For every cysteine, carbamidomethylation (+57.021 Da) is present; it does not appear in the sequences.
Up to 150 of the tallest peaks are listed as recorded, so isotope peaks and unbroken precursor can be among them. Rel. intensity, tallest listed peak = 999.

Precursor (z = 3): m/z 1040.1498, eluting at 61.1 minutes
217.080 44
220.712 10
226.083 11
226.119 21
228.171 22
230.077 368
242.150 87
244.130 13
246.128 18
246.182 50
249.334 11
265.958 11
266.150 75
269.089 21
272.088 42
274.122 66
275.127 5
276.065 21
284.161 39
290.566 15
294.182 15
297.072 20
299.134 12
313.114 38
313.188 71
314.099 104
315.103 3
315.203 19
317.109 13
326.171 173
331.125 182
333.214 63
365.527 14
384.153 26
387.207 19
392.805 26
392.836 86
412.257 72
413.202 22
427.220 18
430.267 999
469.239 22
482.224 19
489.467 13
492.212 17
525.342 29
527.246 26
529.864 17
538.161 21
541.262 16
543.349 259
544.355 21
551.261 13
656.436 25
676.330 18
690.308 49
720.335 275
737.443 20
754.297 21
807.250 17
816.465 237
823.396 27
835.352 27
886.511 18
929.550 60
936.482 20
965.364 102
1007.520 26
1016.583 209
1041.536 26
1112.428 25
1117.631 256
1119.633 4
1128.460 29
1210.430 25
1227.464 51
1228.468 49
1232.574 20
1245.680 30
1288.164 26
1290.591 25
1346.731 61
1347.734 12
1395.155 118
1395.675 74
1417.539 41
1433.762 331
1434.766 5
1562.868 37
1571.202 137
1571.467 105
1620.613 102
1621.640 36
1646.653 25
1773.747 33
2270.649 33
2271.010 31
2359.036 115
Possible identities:
  NDTPLDSNYCDFDKSTQTSICILPSVK, almost certain
Modified residues: only the fixed ones; Chemical formula: C132H208N34O49S2; Theoretical neutral mass: 3117.4271 Da; Matched intensity: 64%; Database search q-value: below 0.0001; Observed mass: 3117.428 Da; Stretches of unproven order: N1-D2, P4-L5, D6-K14, V26-K27
Ions assigned: 430.267 y4, 230.077 b2, 1433.762 y13, 543.349 y5, 1117.631 y10, 816.465 y7, 1016.583 y9, 331.125 b3, 326.171 PLD internal, 314.099 b3-NH3, 266.150 PSV-H2O internal, 412.257 y4-H2O, 274.122 IC internal, 333.214 y3, 1346.731 y12, 929.550 y8, 246.182 y2, 690.308 PLDSNY internal, 217.080 DT internal, 284.161 PSV internal, 313.114 b3-H2O, 1245.680 y11, 525.342 y5-H2O, 527.246 PLDSN internal, 656.436 y6, 228.171 y2-H2O, 413.202 PLDS internal, 276.065 CD internal, 538.161 CDFD internal, 544.355 y5 isotope, 387.207 ICI internal, 315.203 y3-H2O, 246.128 IC-CO internal, 427.220 DTPL internal, 541.262 b5, 244.130 DK internal, 317.109 DSN internal, 1347.734 y12 isotope, 275.127 IC internal isotope, 1434.766 y13 isotope, 315.103 b3-NH3 isotope

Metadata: The sample is from Schistosoma mansoni. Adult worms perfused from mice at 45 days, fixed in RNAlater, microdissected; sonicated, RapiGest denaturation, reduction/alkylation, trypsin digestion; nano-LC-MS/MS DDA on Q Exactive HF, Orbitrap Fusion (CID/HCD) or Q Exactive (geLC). Recorded for this sample: material: esophageal fragment; time: adult, 45 days after mouse infection. Digestion enzyme: trypsin.